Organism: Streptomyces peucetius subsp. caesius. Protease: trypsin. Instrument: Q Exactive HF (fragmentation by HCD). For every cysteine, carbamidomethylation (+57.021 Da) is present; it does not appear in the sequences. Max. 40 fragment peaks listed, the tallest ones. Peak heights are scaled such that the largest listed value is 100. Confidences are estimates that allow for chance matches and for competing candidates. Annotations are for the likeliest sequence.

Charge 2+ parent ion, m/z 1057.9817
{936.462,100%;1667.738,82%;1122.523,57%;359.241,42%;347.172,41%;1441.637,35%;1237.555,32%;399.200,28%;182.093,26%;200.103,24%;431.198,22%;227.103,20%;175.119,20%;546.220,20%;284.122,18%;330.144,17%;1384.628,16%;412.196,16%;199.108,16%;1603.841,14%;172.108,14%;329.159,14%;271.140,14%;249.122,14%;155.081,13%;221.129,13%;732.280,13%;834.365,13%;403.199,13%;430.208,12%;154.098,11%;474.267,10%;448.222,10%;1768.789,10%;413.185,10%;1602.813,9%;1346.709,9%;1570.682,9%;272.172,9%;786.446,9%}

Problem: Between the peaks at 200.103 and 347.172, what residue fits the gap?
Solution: The interval measures 147.069 and matches phenylalanine (F), residue mass 147.068.

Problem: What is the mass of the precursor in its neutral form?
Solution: 2113.949 Da, from (m/z − 1.00728) × 2.

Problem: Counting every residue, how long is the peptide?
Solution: 19 residues.

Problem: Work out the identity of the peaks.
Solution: {"175.119": "y1 +R", "359.241": "y3 +LA", "474.267": "y4 +D", "936.462": "y8", "1122.523": "y10 +GE", "1237.555": "y11 +D", "1384.628": "y12 +F", "1441.637": "y13 +G", "1570.682": "y14 +E", "1667.738": "y15 +P", "834.365": "y15 2+", "1768.789": "y16 +T", "200.103": "b2 +QA", "347.172": "b3 +F", "448.222": "b4 +T", "182.093": "b2-H2O", "329.159": "b3-H2O", "330.144": "b3-NH3", "430.208": "b4-H2O", "431.198": "b4-NH3", "172.108": "a2", "199.108": "int TP", "221.129": "int FT-CO", "227.103": "int PE", "249.122": "int FT", "284.122": "int PEG", "546.220": "int PEGFD"}

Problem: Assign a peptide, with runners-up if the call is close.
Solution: QAFTPEGFDGEPSFMDLAR (0.99)